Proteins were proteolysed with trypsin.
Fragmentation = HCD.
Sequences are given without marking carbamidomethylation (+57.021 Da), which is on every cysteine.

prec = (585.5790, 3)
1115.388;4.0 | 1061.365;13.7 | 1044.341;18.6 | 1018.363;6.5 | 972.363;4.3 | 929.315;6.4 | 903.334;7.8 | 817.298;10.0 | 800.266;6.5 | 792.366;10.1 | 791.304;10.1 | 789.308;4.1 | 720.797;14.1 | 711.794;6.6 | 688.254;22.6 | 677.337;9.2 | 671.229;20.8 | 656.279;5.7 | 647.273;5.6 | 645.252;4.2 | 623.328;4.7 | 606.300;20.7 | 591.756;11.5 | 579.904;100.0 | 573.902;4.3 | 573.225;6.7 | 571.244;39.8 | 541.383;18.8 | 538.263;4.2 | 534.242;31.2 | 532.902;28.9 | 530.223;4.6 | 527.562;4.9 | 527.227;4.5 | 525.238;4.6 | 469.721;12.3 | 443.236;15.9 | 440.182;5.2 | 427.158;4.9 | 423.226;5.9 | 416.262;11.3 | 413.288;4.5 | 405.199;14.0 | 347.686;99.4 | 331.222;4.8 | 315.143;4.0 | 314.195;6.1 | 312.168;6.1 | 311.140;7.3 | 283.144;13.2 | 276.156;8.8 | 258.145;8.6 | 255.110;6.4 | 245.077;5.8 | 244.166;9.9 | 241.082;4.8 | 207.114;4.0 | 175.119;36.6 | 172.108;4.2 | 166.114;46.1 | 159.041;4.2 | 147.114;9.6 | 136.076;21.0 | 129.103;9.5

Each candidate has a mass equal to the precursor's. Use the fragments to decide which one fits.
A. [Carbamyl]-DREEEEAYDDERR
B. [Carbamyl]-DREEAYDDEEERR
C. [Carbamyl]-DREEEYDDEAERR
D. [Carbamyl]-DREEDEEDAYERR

D.

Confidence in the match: confident
Ion assignments:
  136.08 Imm-Y
  159.04 b1
  166.11 y2²⁺
  175.12 y1
  245.08 int. ED
  312.17 y4²⁺
  314.20 y2-NH3
  315.14 b2
  331.22 y2
  347.69 y5²⁺
  405.20 y6²⁺
  427.16 b3-NH3
  443.24 y3-NH3
  469.72 y7²⁺
  525.24 y8-H2O²⁺
  530.22 int. REED
  532.90 y12³⁺
  534.24 y8²⁺
  573.23 b4
  579.90 precursor-NH3³⁺
  591.76 y9²⁺
  606.30 y4-NH3
  623.33 y4
  647.27 y10-H2O²⁺
  656.28 y10²⁺
  671.23 b5-NH3
  677.34 y5-NH3
  688.25 b5
  711.79 y11-H2O²⁺
  720.80 y11²⁺
  789.31 a6
  792.37 y6-NH3
  800.27 b6-NH3
  817.30 b6
  929.32 b7-NH3
  1044.34 b8-NH3
  1061.37 b8
  1115.39 b9-NH3